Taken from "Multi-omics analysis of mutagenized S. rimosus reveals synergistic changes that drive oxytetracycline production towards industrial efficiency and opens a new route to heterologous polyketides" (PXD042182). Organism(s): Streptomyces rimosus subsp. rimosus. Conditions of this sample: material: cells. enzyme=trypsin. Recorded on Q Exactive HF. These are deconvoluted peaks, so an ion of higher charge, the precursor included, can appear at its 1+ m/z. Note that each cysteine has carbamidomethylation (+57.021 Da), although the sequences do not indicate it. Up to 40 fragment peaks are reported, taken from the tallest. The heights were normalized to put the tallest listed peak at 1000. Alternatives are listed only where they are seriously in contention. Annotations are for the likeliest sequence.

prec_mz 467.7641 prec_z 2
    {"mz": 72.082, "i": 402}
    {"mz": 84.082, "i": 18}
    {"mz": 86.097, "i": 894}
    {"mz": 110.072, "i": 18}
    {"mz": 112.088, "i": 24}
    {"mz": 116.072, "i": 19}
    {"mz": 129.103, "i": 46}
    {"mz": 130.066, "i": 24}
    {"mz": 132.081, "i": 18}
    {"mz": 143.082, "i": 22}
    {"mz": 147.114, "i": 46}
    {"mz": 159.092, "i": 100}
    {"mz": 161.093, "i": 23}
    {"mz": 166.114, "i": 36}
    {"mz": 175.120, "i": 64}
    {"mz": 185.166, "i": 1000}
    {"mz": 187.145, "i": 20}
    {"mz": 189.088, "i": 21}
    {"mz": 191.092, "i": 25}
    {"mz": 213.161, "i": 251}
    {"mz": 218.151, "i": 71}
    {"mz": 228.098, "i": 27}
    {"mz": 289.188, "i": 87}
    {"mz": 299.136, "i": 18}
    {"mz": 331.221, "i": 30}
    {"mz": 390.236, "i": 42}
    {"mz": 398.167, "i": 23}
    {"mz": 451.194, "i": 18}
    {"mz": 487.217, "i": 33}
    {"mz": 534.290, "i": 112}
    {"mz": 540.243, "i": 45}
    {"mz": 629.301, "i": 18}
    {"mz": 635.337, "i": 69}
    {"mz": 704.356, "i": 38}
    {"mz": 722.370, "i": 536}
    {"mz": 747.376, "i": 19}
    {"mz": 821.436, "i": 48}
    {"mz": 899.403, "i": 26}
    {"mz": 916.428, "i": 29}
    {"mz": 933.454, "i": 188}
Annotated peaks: y1 +K (147.114), y2 +A (218.151), y3 +A (289.188), y4 +T (390.236), y6 +GS (534.290), y7 +T (635.337), y8 +S (722.370), y9 +V (821.436), b2 +LV (213.161), y1-H2O (129.103), y8-H2O (704.356), a2 (185.166), int. AA (143.082), int. ST-CO (161.093), int. ST (189.088), imm(V) (72.082), imm(K-NH3) (84.082), imm(L/I) (86.097)
First choice: LVSTGSTAAK
Chance of being right: 99%
Mods: none
Precursor mass error: +0.6 ppm
Bonds covered: 8 of 9
Organism: Streptomyces rimosus
Precursor neutral mass: 933.514 Da
Residues the ladder does not order: G5-S6